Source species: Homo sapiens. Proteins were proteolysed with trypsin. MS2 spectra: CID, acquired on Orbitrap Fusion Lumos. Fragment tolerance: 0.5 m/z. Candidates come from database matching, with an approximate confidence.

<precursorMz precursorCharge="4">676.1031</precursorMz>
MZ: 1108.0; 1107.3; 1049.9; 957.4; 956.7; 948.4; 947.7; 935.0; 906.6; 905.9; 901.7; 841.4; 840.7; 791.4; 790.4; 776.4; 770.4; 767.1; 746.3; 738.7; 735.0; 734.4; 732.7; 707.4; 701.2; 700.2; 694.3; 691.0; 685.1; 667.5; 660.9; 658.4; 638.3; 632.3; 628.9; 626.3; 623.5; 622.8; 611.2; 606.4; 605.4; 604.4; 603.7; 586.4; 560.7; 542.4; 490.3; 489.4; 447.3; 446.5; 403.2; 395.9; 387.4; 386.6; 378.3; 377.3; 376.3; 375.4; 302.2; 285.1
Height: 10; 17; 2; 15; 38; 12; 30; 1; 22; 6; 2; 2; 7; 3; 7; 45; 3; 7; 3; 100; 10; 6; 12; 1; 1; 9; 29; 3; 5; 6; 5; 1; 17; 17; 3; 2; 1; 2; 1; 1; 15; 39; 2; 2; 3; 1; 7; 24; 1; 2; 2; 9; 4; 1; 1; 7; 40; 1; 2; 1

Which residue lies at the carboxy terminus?
The residue is lysine (K).

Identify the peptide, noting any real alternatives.
(tmt)-LHTLVTEHC(cam)FPDMTWDIK(tmt)
Posterior probability: 0.99

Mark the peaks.
376.3 = y1 | 489.4 = y2 | 604.4 = y3 | 790.4 = y4 | 395.9 = y4++ | 446.5 = y5++ | 694.3 = b4 | 660.9 = b9++ | 734.4 = b10++ | 840.7 = b12++ | 905.9 = b13++ | 956.7 = b14++ | 638.3 = b14+++ | 700.2 = b15+++ | 1107.3 = b16++ | 738.7 = b16+++ | 947.7 = b14-H2O++ | 776.4 = b17+++ or b5-NH3 | 377.3 = y1 M+1 | 490.3 = y2 M+1 | 605.4 = y3 M+1 | 791.4 = y4 M+1

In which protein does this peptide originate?
Large ribosomal subunit protein mL45 (MRPL45, Q9BRJ2), residues 160 to 177.

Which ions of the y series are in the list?
y1, y2, y3, y4 and y5.